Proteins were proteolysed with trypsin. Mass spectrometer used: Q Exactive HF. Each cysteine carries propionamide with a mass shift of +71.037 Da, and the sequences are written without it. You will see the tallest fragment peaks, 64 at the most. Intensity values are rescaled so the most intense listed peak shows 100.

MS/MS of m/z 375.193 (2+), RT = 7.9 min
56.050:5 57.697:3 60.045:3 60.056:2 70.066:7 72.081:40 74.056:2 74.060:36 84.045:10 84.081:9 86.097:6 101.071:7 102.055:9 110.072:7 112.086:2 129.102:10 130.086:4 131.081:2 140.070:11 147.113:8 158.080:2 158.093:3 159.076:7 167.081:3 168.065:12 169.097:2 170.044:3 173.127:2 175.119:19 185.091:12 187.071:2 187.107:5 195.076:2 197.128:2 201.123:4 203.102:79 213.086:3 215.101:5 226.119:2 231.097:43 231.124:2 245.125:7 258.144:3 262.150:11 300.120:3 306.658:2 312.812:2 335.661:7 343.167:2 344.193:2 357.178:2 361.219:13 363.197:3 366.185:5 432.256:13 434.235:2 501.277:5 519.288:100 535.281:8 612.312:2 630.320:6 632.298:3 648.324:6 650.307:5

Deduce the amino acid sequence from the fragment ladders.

At charge 2+, a precursor m/z of 375.193 gives a neutral mass of 748.371 Da.

The y ions, taken from the C-terminus, build up from water plus a proton (19.018):
y1 175.119: +156.101 = R
y2 262.150: +87.031 = S
y3 361.219: +99.069 = V
y4 432.256: +71.037 = A
y5 519.288: +87.032 = S
y6 648.324: +129.036 = E
From the last y ion to the intact peptide (MH+): 101.05 = T

Match = TESAVSR, mass (calc.) = 748.372 Da.

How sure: 99%
Interpreted peaks:
m/z 60.045: immonium S
m/z 72.081: immonium V
m/z 74.060: a1
m/z 84.045: immonium E-H2O
m/z 102.055: immonium E
m/z 112.086: immonium R-NH3
m/z 131.081: int SA-CO
m/z 158.093: y1-NH3
m/z 159.076: int SA
m/z 169.097: int VS-H2O
m/z 175.119: y1
m/z 187.107: int VS
m/z 203.102: a2
m/z 213.086: b2-H2O
m/z 231.097: b2
m/z 245.125: y2-NH3
m/z 258.144: int SAV
m/z 262.150: y2
m/z 300.120: b3-H2O
m/z 344.193: y3-NH3
m/z 361.219: y3
m/z 366.185: precursor-H2O++
m/z 432.256: y4
m/z 501.277: y5-H2O
m/z 519.288: y5
m/z 630.320: y6-H2O
m/z 648.324: y6
Probable second peptide in the scan: VDTASTR, 2+, precursor 375.19. Ions: b2 215.101, y3 363.197, y4 434.235, y5 535.281, y6 650.307